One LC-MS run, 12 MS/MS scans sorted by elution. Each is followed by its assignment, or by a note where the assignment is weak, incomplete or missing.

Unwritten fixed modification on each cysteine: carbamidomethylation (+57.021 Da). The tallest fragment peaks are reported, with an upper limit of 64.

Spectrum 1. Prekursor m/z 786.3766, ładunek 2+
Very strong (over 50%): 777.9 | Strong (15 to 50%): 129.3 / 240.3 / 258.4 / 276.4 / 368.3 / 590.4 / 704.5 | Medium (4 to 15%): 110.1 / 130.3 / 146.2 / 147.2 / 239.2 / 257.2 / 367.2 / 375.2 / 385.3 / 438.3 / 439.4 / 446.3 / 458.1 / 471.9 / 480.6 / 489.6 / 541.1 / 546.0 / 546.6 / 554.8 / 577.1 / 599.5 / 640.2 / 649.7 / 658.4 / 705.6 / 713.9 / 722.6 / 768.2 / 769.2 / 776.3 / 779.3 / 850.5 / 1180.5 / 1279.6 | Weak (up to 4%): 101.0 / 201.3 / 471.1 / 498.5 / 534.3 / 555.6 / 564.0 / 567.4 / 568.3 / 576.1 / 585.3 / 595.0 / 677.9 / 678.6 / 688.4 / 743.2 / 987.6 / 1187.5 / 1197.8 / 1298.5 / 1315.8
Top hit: QQQAEHATTMAVEK
Posterior probability: 0.99
Formula: C64H106N20O24S
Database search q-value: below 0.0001
Precursor neutral mass: 1570.739 Da
Matched peaks: 101.0 a1 | 110.1 imm(H) | 129.3 y1-18 | 147.2 y1 | 239.2 b2-18 | 240.3 b2-17 | 257.2 b2 | 276.4 y2 | 367.2 b3-18 | 368.3 b3-17 | 375.2 y3 | 385.3 b3 | 438.3 b4-18 | 439.4 b4-17 or b8-17^2 | 446.3 y4 | 567.4 b5-18 | 585.3 b5 | 658.4 y12^2 | 678.6 y6 | 704.5 b6-18 or b13-18^2 | 722.6 b6 or y13^2 | 776.3 b7-17 | 779.3 y7 | 850.5 y8 | 987.6 y9 | 1180.5 b11-17 | 1187.5 y11 | 1279.6 b12-17 | 1315.8 y12

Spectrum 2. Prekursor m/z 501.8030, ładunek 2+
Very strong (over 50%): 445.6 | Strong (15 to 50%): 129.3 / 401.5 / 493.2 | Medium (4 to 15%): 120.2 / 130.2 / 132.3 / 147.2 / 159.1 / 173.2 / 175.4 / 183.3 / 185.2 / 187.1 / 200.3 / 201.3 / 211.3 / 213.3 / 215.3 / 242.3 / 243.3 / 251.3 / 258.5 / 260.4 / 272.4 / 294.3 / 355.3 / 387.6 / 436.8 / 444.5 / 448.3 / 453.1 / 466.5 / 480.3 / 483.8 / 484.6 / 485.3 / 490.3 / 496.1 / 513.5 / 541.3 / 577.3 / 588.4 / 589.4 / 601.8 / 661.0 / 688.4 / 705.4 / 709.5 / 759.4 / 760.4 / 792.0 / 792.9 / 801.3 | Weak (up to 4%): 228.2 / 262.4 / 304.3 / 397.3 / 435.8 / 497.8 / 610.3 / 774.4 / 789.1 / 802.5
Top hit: KGEVVPVFK
Posterior probability: 0.99
Formula: C48H79N11O12
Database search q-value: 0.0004
Precursor neutral mass: 1001.591 Da
Matched peaks: 120.2 imm(F) | 129.3 y1-18 | 147.2 y1 | 294.3 y2 | 397.3 b4-17 | 490.3 y4 | 493.2 precursor-18^2 | 513.5 b5 | 589.4 y5 | 610.3 b6 | 688.4 y6 | 709.5 b7

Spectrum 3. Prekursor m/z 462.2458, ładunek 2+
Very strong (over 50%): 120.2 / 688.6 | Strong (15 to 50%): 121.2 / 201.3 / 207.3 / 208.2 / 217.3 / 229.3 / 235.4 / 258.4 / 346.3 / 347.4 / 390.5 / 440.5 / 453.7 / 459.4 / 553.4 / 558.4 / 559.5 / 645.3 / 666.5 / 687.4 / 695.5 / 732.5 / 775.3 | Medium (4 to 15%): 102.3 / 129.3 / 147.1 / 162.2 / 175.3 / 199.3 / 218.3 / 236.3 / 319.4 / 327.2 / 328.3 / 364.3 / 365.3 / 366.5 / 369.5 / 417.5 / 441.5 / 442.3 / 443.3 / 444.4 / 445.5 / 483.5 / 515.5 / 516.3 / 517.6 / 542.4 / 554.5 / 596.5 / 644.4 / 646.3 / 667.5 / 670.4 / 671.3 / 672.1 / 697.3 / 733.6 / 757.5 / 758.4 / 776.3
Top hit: SGLLYAGDK
Posterior probability: 0.90
Formula: C41H66N10O14
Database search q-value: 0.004
Precursor neutral mass: 922.477 Da
Matched peaks: 129.3 y1-18 | 147.1 y1 | 258.4 b3 | 319.4 y3 | 390.5 y4 or y7^2 | 453.7 precursor-18^2 | 516.3 b5-18 | 553.4 y5 | 554.5 y5 iso1 | 644.4 b7-18 | 666.5 y6 | 667.5 y6 iso1

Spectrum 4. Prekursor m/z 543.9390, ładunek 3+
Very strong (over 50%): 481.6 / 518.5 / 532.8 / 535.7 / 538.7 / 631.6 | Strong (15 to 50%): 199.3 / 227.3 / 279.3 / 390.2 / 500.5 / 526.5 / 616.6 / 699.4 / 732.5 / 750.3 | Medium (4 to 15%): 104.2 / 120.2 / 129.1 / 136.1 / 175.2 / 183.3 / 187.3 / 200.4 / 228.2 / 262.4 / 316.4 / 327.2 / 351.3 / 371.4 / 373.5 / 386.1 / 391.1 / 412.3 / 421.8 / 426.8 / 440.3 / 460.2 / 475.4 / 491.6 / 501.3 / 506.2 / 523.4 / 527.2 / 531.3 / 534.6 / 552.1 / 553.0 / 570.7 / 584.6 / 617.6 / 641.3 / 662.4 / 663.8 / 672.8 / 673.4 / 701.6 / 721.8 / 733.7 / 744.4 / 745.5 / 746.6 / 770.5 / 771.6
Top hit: unassigned
Precursor neutral mass: 1628.795 Da

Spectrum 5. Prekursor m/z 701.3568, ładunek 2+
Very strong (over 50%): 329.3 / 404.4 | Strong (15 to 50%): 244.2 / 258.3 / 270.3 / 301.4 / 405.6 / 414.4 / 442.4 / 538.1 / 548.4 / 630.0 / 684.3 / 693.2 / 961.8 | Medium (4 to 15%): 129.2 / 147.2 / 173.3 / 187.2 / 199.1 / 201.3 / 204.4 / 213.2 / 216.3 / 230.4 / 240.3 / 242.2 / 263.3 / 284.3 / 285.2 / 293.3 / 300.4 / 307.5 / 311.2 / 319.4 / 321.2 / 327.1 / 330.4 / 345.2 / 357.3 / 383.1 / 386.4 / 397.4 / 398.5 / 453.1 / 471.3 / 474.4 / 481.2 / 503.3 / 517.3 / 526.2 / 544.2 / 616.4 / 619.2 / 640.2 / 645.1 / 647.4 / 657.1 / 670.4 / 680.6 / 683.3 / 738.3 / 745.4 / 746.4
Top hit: ADGTAQIEVIPCK
Posterior probability: 0.99
Formula: C59H100N16O21S
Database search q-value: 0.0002
Precursor neutral mass: 1400.699 Da
Matched peaks: 129.2 y1-18 | 147.2 y1 | 187.2 b2 | 216.3 a3 | 244.2 b3 | 327.1 b4-18 | 345.2 b4 | 386.4 y3-18 | 404.4 y3 | 517.3 y4 | 526.2 b6-18 | 544.2 b6 | 616.4 y5 | 745.4 y6 | 746.4 y6 iso1

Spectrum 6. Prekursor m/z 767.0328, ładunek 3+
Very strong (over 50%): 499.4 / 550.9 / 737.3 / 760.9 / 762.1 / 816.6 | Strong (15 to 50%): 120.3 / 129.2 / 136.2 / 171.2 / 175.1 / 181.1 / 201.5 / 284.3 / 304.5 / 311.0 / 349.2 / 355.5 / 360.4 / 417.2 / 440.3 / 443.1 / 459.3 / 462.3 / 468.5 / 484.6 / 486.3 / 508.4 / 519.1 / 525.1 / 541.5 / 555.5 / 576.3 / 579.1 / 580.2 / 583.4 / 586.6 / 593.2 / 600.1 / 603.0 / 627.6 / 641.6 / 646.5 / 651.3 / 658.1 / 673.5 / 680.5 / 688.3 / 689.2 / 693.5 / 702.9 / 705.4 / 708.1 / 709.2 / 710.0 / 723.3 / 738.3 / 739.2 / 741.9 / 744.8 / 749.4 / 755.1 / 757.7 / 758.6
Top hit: SSPTTSVPAVSSPPMGNQSGQSVP
Posterior probability: 0.60
Precursor neutral mass: 2298.077 Da
Matched peaks: 175.1 b2 | 600.1 b13^2 | 816.6 y8

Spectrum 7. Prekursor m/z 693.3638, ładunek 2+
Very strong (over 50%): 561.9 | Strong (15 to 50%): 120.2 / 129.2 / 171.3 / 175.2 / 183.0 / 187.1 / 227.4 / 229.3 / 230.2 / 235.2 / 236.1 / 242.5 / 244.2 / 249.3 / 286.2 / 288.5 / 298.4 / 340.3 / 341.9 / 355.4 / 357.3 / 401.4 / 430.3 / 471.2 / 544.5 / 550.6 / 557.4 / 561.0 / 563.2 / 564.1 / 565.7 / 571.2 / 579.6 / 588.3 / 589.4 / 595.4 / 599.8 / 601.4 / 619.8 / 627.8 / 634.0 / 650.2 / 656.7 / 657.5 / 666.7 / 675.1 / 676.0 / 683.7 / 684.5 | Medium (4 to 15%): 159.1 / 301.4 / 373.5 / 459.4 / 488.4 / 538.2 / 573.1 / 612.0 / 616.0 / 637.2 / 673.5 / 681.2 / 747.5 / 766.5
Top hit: (+42.01)-ADGSFSLAGHLLR
Posterior probability: 0.99
Formula: C61H96N18O19
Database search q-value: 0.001
Precursor neutral mass: 1384.713 Da
Matched peaks: 120.2 imm(F) | 175.2 y1 | 229.3 b2 | 286.2 b3 | 288.5 y2 | 355.4 b4-18 | 373.5 b4 | 401.4 y3 | 579.6 y11^2 | 589.4 b6-18 | 595.4 y5 | 637.2 y12^2 | 666.7 y6 | 684.5 precursor-18^2

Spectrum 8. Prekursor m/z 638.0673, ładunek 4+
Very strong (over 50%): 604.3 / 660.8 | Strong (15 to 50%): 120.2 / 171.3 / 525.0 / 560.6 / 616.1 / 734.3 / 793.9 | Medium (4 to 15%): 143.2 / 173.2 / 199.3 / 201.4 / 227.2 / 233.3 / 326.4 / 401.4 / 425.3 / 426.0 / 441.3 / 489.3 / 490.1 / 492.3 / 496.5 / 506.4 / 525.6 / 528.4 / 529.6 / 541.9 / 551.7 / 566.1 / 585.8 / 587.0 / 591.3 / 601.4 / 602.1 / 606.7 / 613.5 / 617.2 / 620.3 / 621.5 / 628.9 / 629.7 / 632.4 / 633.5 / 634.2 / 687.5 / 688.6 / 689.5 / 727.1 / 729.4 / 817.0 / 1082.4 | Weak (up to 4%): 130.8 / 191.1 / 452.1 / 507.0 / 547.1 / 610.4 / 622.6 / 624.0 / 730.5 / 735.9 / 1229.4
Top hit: VASILHDDCAFLSAFGDLSKPER with an M+1 precursor
Posterior probability: 0.90
Formula: C112H174N30O36S
Precursor neutral mass: 2548.240 Da (M+1 peak)
Matched peaks: 120.2 imm(F) | 143.2 a2 | 171.3 b2 | 201.4 y3^2 | 401.4 y3 | 506.4 b9^2 | 525.0 y9^2 | 541.9 b10^2 | 560.6 y10^2 | 604.3 y11^2 | 621.5 b6 | 622.6 b6 iso1 | 633.5 precursor-18^4 | 660.8 y12^2 | 689.5 y18^3 | 727.1 y19^3 | 734.3 y13^2

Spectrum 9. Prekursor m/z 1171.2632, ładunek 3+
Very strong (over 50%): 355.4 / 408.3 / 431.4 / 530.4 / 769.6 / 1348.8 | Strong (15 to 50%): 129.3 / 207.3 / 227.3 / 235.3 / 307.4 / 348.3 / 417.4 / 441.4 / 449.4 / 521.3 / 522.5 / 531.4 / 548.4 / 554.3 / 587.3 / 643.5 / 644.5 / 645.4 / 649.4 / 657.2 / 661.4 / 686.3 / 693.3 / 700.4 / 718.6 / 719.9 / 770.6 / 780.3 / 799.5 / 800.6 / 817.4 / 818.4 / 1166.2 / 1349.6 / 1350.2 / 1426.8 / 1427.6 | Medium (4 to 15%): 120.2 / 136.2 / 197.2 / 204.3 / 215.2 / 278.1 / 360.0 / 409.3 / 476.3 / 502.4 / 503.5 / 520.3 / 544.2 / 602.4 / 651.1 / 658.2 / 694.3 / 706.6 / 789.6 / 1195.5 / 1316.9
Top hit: AYLTVLGVPEKPQISGFSSPVM(+15.99)EGDLMQLTCK
Posterior probability: 0.80
Other candidates: AYLTVLGVPEKPQISGFSSPVMEGDLM(+15.99)QLTCK - 0.05
Positional isomers that this scan does not fully resolve.
Precursor neutral mass: 3510.768 Da
Matched peaks for the leading candidate: 120.2 imm(F) | 136.2 imm(Y) | 207.3 a2 | 235.3 b2 | 307.4 y2 | 348.3 b3 | 408.3 y3 | 409.3 y3 iso1 | 449.4 b4 | 521.3 y4 | 530.4 b5-18 | 531.4 b5-18 iso1 | 548.4 b5 | 643.5 b6-18 | 644.5 b6-18 iso1 | 649.4 y5 | 661.4 b6 | 700.4 b7-18 | 718.6 b7 | 769.6 y13^2 | 780.3 y6 | 789.6 a8 | 817.4 b8 | 818.4 b8 iso1

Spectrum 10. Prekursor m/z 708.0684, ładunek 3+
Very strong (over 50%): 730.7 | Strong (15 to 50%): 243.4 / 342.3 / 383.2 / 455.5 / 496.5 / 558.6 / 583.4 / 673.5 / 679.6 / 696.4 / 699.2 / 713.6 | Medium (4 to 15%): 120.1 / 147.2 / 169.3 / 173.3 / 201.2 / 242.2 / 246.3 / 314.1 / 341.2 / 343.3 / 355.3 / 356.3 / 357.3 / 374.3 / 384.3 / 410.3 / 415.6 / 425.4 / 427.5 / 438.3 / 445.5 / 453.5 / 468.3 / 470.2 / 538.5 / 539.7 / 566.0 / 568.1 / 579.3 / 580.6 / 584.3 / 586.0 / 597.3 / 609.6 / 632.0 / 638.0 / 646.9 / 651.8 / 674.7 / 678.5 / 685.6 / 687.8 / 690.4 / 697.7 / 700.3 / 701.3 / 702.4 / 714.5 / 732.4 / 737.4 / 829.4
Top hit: AELLRM(+15.99)AEARDIPVLRPR
Posterior probability: 0.30
Precursor neutral mass: 2121.183 Da
Matched peaks: 173.3 a2 | 201.2 b2 | 427.5 b4 | 579.3 b10^2 | 583.4 b5 | 597.3 y10^2 | 696.4 y12^2 | 730.7 b6

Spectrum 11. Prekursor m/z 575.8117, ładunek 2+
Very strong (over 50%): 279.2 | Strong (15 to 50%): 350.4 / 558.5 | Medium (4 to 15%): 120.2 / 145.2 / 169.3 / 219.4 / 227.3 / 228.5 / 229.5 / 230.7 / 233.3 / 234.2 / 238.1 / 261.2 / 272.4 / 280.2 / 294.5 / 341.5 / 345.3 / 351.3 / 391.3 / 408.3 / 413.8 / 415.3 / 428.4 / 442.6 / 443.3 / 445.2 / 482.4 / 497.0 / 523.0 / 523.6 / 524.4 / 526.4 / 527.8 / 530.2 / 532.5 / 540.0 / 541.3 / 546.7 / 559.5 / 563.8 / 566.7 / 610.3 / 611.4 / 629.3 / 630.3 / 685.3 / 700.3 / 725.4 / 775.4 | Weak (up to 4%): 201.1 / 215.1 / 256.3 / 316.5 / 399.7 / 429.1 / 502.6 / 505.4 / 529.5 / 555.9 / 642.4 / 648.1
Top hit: ATPASILFAPY
Posterior probability: 0.99
Formula: C56H83N11O15
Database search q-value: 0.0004
Precursor neutral mass: 1149.609 Da
Matched peaks: 120.2 imm(F) | 261.2 y2-18 | 279.2 y2 | 350.4 y3 | 351.3 y3 iso1 | 428.4 b5 | 541.3 b6 | 610.3 y5 | 611.4 y5 iso1

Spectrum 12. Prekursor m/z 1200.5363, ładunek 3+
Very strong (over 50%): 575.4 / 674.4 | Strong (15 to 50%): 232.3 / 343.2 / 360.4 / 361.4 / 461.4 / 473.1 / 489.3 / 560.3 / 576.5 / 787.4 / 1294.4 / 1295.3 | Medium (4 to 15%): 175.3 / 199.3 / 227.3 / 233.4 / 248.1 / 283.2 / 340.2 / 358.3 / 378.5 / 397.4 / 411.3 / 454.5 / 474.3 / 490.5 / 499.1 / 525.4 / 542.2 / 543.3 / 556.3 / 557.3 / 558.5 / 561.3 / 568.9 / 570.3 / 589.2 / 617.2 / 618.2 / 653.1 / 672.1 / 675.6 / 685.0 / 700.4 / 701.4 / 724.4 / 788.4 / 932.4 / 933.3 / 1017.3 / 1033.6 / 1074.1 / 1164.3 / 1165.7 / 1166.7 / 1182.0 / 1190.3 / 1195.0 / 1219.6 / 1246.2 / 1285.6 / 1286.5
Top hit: CSLQAGPGQNPESQGGPAPEMDNLMDMLVNTQGR
Posterior probability: 0.90
Formula: C145H235N45O54S4
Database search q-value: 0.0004
Precursor neutral mass: 3598.587 Da
Matched peaks: 175.3 y1 | 232.3 y2 | 248.1 b2 | 343.2 b3-18 or y3-17 | 360.4 y3 | 461.4 y4 | 489.3 b4 | 490.5 b4 iso1 | 542.2 b5-18 | 560.3 b5 | 561.3 b5 iso1 | 575.4 y5 | 576.5 y5 iso1 | 589.2 a6 | 617.2 b6 | 618.2 b6 iso1 | 674.4 y6 | 675.6 y6 iso1 | 787.4 y7 | 788.4 y7 iso1 | 932.4 y16^2 | 1033.6 y9 | 1294.4 y24^2

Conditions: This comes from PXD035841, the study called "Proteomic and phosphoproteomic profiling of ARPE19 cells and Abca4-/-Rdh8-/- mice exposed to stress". Species listed for the study: Homo sapiens and Mus musculus. The sample: genotype: Abca4-/-Rdh8-/- double knockout; material: retina. Proteins were subjected to digestion with trypsin. Precursors were fragmented using HCD; instrument: Orbitrap Fusion Lumos. Fragment tolerance: 0.5 m/z.